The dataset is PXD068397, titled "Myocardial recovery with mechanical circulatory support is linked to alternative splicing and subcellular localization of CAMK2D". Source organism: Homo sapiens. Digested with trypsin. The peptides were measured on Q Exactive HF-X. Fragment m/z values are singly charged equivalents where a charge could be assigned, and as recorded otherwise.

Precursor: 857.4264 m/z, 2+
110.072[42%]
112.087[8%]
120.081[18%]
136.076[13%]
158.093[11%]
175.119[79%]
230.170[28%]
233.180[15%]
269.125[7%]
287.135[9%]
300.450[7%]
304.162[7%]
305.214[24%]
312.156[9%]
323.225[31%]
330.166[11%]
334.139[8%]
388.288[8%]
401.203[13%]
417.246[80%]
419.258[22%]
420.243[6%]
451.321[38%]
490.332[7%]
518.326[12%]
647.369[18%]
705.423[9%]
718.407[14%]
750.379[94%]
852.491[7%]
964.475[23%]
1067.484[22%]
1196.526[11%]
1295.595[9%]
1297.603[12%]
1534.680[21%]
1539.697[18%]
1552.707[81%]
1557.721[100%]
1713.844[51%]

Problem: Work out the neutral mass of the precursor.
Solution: With 1.00728 as the proton mass, (m/z − 1.00728) × 2 = 1712.838 Da.

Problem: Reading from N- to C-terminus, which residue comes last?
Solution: Arginine (R)

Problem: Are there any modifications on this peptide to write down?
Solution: Yes. To report: a TMTpro tag on the N-terminus and deamidation on N6.

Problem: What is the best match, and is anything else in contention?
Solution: (+304.21)-NVEAMN(+0.98)FADIER (0.99)

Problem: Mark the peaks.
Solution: y1+ (175.119), y2+ (304.162), y3+ (417.246), y6+ (750.379), y9+ (1067.484), y10+ (1196.526), y11+ (1295.595), b1+ (419.258), b2+ (518.326), b3+ (647.369), b4+ (718.407), b6+ (964.475), b9+ (1297.603), y1-NH3+ (158.093), y2-NH3+ (287.135), a2+ (490.332), p+ (1713.844), int N(+0.98)FA (334.139), immonium R-NH3 (112.087), immonium F (120.081), whole tag (305.214)

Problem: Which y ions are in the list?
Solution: y1, y2, y3, y6, y9, y10 and y11.

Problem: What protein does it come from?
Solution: Dihydrolipoyllysine-residue succinyltransferase component of 2-oxoglutarate dehydrogenase complex, mitochondrial (DLST, P36957), residues 334 to 345.